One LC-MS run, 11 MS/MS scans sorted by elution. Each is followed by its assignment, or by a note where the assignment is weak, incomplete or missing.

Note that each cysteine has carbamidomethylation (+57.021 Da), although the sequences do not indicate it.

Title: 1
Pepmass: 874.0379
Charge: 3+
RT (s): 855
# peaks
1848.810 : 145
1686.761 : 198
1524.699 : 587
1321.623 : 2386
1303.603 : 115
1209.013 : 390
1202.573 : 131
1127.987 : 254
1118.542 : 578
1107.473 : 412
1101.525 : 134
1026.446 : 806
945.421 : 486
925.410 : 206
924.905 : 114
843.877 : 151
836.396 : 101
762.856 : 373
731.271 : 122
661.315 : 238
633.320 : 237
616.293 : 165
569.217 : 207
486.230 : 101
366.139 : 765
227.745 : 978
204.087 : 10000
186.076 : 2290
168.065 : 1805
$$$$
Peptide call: no reliable match

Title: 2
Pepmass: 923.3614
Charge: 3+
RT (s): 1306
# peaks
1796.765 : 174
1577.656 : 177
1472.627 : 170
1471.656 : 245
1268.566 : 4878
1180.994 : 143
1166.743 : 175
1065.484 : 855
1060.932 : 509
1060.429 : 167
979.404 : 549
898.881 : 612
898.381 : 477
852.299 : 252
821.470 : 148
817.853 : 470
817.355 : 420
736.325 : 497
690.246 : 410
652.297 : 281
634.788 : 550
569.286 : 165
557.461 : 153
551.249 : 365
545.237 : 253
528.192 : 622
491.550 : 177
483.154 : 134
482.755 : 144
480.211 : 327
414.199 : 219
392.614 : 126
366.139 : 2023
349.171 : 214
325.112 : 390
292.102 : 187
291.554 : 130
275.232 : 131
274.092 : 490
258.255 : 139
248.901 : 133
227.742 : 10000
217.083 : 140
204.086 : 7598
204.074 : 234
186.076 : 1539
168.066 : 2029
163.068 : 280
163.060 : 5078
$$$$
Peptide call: DANLTAMSDK carrying about 1703 Da of N-glycan of unsettled composition
Certainty: 90%
Interpreted peaks:
y3 +SDK	349.171
y4 +M	480.211
y5 +A	551.249
y6 +T	652.297
b4	414.199
HexNAc-2H2O oxonium	168.066
HexNAc-H2O oxonium	186.076
HexNAc oxonium	204.086
HexHexNAc oxonium	366.139
Hex2HexNAc oxonium	528.192
Y3^3+	545.237
Y1^2+	634.788
Y2^2+	736.325
Y3^2+	817.355
Y4^2+	898.381
Y5^2+	979.404
Y0	1065.484
Y1	1268.566
Y2	1471.656
Y3^2+ isotope	817.853
Y4^2+ isotope	898.881

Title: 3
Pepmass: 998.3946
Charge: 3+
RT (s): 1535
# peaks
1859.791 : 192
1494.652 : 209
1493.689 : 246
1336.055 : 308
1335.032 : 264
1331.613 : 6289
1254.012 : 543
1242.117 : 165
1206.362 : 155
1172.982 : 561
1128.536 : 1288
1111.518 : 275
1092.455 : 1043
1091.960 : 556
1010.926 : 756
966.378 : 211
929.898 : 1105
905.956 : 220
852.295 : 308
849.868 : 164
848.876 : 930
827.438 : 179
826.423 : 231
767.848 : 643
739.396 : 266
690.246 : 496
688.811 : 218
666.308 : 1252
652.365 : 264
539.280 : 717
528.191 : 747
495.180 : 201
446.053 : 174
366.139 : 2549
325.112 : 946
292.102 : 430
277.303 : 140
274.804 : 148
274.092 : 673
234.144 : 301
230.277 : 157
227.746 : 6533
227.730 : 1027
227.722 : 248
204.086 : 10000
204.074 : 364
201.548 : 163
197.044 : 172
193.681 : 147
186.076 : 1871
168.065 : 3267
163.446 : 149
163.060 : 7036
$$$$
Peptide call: no confident match

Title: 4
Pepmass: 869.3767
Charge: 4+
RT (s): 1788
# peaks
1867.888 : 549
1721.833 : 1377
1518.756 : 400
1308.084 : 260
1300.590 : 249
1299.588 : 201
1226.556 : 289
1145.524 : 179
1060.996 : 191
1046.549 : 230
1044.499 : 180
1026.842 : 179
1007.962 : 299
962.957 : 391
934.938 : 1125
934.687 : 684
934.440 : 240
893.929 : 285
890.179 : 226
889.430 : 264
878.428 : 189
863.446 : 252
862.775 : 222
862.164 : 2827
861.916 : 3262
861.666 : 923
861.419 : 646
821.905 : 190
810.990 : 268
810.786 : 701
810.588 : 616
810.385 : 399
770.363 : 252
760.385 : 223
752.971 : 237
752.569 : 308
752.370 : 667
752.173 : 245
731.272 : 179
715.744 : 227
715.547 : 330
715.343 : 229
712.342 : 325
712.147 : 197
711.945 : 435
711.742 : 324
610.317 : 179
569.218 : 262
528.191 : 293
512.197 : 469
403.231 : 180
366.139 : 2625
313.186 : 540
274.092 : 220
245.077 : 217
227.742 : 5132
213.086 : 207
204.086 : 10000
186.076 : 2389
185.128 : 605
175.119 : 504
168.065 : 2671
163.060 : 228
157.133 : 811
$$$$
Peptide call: VQNMSQSIEVLDR plus an N-glycan near 1956 Da; its composition is open
Certainty: 90%
Interpreted peaks:
y1 +R	175.119
y3 +LD	403.231
y9	1046.549
HexNAc-2H2O oxonium	168.065
HexNAc-H2O oxonium	186.076
HexNAc oxonium	204.086
HexHexNAc oxonium	366.139
HexHexNAcFuc oxonium	512.197
Hex2HexNAc oxonium	528.191
Y1^2+	861.419
Y1+Fuc^2+	934.440
Y2^2+	962.957
Y0	1518.756
Y1	1721.833
Y1+Fuc	1867.888

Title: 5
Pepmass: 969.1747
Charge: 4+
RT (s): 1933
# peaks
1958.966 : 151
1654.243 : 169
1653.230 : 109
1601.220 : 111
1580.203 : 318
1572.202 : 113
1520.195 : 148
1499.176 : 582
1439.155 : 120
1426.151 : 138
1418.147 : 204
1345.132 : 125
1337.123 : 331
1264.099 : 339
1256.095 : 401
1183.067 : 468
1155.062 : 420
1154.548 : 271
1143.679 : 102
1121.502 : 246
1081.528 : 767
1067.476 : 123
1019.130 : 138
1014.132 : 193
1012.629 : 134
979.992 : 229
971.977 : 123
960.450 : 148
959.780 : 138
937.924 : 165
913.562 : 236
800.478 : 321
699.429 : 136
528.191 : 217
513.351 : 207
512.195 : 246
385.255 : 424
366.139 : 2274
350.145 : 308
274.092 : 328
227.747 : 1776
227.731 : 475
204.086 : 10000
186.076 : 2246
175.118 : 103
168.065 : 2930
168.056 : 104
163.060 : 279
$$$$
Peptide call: GEGNETNNMVITWKPLR with an N-glycan of about 1915 Da, composition not settled
Certainty: 90%
Interpreted peaks:
y1 +R	175.118
y3 +PL	385.255
y4 +K	513.351
y5 +W	699.429
y6 +T	800.478
y7 +I	913.562
y8 +V	1012.629
y9 +M	1143.679
HexNAc-2H2O oxonium	168.065
HexNAc-H2O oxonium	186.076
HexNAc oxonium	204.086
HexHexNAc oxonium	366.139
HexHexNAcFuc oxonium	512.195
Hex2HexNAc oxonium	528.191
Y0^2+	979.992
Y1^2+	1081.528
Y2^2+	1183.067
Y2+Fuc^2+	1256.095
Y3^2+	1264.099
Y4^2+	1345.132
Y5^2+	1426.151
Y0	1958.966

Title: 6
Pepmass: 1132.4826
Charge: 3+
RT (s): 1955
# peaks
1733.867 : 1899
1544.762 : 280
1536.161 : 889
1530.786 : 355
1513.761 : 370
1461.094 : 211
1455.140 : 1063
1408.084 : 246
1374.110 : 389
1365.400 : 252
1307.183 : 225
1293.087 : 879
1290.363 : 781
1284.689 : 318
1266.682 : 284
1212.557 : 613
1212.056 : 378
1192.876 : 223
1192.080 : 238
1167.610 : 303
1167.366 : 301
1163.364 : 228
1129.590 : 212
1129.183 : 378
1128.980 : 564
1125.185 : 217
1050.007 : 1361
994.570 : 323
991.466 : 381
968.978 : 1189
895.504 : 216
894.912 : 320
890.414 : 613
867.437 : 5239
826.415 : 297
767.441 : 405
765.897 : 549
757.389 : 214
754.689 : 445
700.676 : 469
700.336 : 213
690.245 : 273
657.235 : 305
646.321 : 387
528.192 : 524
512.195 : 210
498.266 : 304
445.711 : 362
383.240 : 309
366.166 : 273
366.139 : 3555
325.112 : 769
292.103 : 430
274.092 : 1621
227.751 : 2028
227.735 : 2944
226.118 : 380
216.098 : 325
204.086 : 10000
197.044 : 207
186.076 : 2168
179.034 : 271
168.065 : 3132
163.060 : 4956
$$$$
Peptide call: TNSSFVQGLVDHVK plus an N-glycan near 1865 Da; its composition is open
Certainty: 90%
Interpreted peaks:
y3 +HVK	383.240
y4 +D	498.266
y7 +GLV	767.441
y8 +Q	895.504
y9 +V	994.570
b2 +TN	216.098
HexNAc-2H2O oxonium	168.065
HexNAc-H2O oxonium	186.076
HexNAc oxonium	204.086
HexHexNAc oxonium	366.139
Hex2HexNAc oxonium	528.192
Y2^3+	646.321
Y3^3+	700.336
Y0^2+	765.897
Y1^2+	867.437
Y2^2+	968.978
Y3^2+	1050.007
Y5^2+	1212.056
Y0	1530.786
Y1	1733.867
Y3^3+ isotope	700.676
Y5^2+ isotope	1212.557

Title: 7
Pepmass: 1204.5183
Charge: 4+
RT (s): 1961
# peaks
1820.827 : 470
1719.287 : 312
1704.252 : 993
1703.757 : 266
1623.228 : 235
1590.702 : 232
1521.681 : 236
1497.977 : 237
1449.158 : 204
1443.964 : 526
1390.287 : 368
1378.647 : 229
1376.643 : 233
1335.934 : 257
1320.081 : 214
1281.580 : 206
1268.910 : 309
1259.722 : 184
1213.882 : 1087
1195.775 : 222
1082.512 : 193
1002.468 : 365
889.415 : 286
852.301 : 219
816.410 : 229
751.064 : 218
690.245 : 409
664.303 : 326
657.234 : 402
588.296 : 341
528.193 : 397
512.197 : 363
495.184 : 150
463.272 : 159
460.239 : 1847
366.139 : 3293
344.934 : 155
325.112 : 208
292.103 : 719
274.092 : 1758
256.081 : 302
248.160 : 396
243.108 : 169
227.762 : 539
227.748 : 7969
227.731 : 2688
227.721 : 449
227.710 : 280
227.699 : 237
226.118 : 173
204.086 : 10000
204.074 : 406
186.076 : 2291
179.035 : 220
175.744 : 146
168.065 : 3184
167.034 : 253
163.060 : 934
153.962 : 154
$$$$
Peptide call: VSPDHQPQPQYVSYNQSSYTQWDLQPDTK with an N-glycan of about 1378 Da, composition not settled
Certainty: 90%
Interpreted peaks:
y2 +TK	248.160
y4 +PD	460.239
y5 +Q	588.296
y7 +DL	816.410
b6	664.303
b8 +PQ	889.415
b12	1376.643
HexNAc-2H2O oxonium	168.065
HexNAc-H2O oxonium	186.076
HexNAc oxonium	204.086
HexHexNAc oxonium	366.139
Hex2HexNAc oxonium	528.193
Y1^3+	1213.882
Y2^3+	1281.580
internal QP	226.118
internal NQ	243.108

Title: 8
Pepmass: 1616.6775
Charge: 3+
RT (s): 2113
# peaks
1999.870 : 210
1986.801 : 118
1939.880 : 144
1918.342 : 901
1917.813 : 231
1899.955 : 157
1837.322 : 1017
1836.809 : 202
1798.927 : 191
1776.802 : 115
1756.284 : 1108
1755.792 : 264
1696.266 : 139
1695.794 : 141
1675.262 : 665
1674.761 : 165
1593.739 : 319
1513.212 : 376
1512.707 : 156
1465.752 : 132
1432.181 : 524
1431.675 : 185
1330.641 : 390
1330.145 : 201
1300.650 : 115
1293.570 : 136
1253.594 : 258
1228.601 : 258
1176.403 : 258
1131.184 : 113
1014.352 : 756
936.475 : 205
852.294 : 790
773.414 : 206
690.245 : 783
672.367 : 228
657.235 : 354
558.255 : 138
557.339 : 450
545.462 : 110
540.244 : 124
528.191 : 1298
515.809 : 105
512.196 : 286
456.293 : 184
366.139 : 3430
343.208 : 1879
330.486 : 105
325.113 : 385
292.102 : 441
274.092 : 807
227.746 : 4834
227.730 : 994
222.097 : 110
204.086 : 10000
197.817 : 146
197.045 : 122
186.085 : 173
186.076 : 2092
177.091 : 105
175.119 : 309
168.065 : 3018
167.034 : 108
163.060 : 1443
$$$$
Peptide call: ESGANVTGFQLVNYTDTIPAR + an N-glycan of composition HexNAc6Hex4Fuc1NeuAc2 (+2594.936 Da) (site open)
Certainty: 90%
Interpreted peaks:
y1 +R	175.119
y3 +PA	343.208
y4 +I	456.293
y5 +T	557.339
y6 +D	672.367
y7 +T	773.414
y8 +Y	936.475
b6	558.255
b6-18	540.244
HexNAc-2H2O oxonium	168.065
HexNAc-H2O oxonium	186.076
HexNAc oxonium	204.086
NeuAc-H2O oxonium	274.092
NeuAc oxonium	292.102
HexHexNAc oxonium	366.139
HexHexNAcFuc oxonium	512.196
Hex2HexNAc oxonium	528.191
HexHexNAcNeuAc oxonium	657.235
Y1^2+	1228.601
Y2^2+	1330.145
internal AN	186.085
Y2^2+ isotope	1330.641

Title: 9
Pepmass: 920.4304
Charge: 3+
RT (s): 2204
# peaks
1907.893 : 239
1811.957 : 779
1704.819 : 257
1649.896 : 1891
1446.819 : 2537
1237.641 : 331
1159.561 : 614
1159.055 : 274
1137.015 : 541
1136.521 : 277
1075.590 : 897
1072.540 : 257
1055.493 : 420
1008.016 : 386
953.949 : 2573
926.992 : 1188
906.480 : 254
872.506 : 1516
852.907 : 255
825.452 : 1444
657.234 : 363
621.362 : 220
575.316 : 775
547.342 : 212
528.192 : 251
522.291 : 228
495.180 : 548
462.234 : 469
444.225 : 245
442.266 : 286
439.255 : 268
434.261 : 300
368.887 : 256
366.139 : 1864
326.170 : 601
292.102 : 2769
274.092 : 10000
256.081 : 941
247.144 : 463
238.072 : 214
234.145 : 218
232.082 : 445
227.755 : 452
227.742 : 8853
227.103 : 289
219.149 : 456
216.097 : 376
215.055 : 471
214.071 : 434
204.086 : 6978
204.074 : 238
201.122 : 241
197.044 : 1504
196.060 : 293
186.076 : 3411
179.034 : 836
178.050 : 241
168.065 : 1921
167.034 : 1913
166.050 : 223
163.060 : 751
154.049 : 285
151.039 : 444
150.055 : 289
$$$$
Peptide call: VFSQIPEVITVSK plus O-linked sugar of composition HexNAc2Hex2NeuAc2 (+1312.455 Da), site not determined
Certainty: 90%
Interpreted peaks:
y2 +SK	234.145
y4 +TV	434.261
y5 +I	547.342
y8 +PEV	872.506
b2 +VF	247.144
b4 +SQ	462.234
b5 +I	575.316
b4-18	444.225
a2	219.149
HexNAc-2H2O oxonium	168.065
HexNAc-H2O oxonium	186.076
HexNAc oxonium	204.086
NeuAc-H2O oxonium	274.092
NeuAc oxonium	292.102
HexHexNAc oxonium	366.139
Hex2HexNAc oxonium	528.192
HexHexNAcNeuAc oxonium	657.234
Y1^2+	825.452
Y0	1446.819
Y1	1649.896
internal TV	201.122
internal SQ	216.097
internal PE	227.103
internal PEV	326.170
internal IPEV	439.255

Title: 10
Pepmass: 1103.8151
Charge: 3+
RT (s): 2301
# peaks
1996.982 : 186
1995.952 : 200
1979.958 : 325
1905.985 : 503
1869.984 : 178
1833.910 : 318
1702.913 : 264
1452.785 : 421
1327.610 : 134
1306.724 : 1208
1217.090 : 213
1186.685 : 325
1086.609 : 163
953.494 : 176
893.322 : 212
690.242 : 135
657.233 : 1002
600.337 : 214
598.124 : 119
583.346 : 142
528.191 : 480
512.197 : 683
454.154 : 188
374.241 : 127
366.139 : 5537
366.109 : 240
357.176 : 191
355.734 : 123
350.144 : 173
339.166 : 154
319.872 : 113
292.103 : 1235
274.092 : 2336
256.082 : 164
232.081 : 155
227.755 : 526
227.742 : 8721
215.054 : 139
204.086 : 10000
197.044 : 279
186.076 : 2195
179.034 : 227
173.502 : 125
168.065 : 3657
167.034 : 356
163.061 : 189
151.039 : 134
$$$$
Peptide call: ELNILFLNK carrying about 2206 Da of N-glycan of unsettled composition
Certainty: 90%
Interpreted peaks:
y3 +LNK	374.241
b3 +ELN	357.176
b5 +IL	583.346
b3-18	339.166
HexNAc-2H2O oxonium	168.065
HexNAc-H2O oxonium	186.076
HexNAc oxonium	204.086
NeuAc-H2O oxonium	274.092
NeuAc oxonium	292.103
HexHexNAc oxonium	366.139
HexHexNAcFuc oxonium	512.197
Hex2HexNAc oxonium	528.191
HexHexNAcNeuAc oxonium	657.233
Y1	1306.724
Y1+Fuc	1452.785
Y4	1833.910
Y5	1995.952

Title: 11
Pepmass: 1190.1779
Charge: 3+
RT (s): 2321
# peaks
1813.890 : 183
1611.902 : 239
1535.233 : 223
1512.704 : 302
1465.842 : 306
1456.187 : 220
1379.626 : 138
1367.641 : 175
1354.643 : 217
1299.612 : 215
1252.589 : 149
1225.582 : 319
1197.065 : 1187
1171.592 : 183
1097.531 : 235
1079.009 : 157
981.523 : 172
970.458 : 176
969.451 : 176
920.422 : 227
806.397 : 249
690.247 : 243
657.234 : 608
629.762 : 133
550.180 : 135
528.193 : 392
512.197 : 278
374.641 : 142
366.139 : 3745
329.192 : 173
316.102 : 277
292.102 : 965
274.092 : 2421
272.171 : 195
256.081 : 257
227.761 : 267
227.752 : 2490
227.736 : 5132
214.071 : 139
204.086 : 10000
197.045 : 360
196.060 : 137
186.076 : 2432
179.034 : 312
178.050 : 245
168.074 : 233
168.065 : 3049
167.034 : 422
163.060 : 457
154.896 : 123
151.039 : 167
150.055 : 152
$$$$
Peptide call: VYNSTLTWQQYGFLCGPR with an N-glycan of about 1378 Da, composition not settled
Certainty: 90%
Interpreted peaks:
y2 +PR	272.171
y3 +G	329.192
y7	806.397
y8 +Y	969.451
y9 +Q	1097.531
y10 +Q	1225.582
y12 +TW	1512.704
y15 +STL	1813.890
b11-17	1367.641
HexNAc-2H2O oxonium	168.065
HexNAc-H2O oxonium	186.076
HexNAc oxonium	204.086
HexHexNAc oxonium	366.139
Hex2HexNAc oxonium	528.193
Y1^2+	1197.065
Y3^2+	1379.626
y8 isotope	970.458

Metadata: Enzymatic digestion was performed using trypsin. Fragmentation by HCD.